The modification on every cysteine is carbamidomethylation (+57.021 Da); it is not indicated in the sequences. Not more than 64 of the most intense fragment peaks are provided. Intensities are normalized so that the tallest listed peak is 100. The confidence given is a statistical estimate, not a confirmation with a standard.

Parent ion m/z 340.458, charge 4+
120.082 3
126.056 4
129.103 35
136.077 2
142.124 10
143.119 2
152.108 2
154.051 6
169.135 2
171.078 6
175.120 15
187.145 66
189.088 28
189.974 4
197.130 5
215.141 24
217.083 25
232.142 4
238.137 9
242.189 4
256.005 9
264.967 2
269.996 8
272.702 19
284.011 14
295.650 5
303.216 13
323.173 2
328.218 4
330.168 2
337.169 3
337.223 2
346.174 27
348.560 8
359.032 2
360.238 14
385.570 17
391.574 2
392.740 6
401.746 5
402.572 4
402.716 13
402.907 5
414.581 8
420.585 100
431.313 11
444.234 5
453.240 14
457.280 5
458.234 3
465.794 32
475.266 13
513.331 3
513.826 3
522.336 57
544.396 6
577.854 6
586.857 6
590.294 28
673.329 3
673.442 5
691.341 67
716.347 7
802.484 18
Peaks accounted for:
| m/z | ion |
|---|---|
| 175.12 | y1 +R |
| 303.22 | y2 +K |
| 431.31 | y3 +K |
| 544.40 | y4 +L |
| 272.70 | y4^2+ |
| 673.44 | y5 +E |
| 337.22 | y5^2+ |
| 802.48 | y6 +E |
| 401.75 | y6^2+ |
| 465.79 | y7^2+ +K |
| 522.34 | y8^2+ +L |
| 348.56 | y8^3+ |
| 586.86 | y9^2+ +E |
| 391.57 | y9^3+ |
| 420.59 | y10^3+ +S |
| 328.22 | y5-H2O^2+ |
| 392.74 | y6-H2O^2+ |
| 457.28 | y7-NH3^2+ |
| 513.33 | y8-H2O^2+ |
| 513.83 | y8-NH3^2+ |
| 577.85 | y9-H2O^2+ |
| 330.17 | internal SEL |
Match: VSELKEELKKR
Posterior probability: 99%
Modifications: none
Intensity explained: 39%
Bond coverage: 10 of 10
Protein match: Heterogeneous nuclear ribonucleoprotein U (HNRNPU, Q00839)
Position in protein: 13-23
Species: Homo sapiens

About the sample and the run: The biological material was derived from Homo sapiens. The digestion used trypsin. The method of fragmentation was HCD.